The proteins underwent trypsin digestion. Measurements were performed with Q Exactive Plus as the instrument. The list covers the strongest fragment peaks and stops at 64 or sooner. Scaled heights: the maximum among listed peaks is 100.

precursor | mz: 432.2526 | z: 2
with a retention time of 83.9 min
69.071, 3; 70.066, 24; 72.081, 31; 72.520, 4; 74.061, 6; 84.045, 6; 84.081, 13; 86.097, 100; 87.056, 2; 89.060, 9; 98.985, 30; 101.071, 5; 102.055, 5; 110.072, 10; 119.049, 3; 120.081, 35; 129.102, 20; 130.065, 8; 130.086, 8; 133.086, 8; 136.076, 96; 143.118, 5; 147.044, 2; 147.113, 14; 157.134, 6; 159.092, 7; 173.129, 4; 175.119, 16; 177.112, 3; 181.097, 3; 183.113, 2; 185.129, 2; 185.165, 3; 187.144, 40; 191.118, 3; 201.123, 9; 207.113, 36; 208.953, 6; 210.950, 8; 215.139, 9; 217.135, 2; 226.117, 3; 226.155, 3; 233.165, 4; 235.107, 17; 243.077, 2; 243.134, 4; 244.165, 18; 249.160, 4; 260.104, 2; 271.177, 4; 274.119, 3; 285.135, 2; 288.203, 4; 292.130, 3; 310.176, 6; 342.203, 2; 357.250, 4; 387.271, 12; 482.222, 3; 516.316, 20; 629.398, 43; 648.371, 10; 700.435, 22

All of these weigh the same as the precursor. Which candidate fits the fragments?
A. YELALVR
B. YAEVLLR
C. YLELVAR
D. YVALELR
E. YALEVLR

Best fit: E

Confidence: 0.99
Fragment assignments:
immonium V: 72.081
immonium E-H2O: 84.045
immonium L/I: 86.097
immonium E: 102.055
immonium Y: 136.076
int(AL-CO): 157.134
y1: 175.119
int(AL): 185.129
a2: 207.113
int(LE-CO): 215.139
b2: 235.107
int(LE): 243.134
y2-NH3: 271.177
y2: 288.203
int(LEV): 342.203
y3: 387.271
y4: 516.316
y5: 629.398
y6: 700.435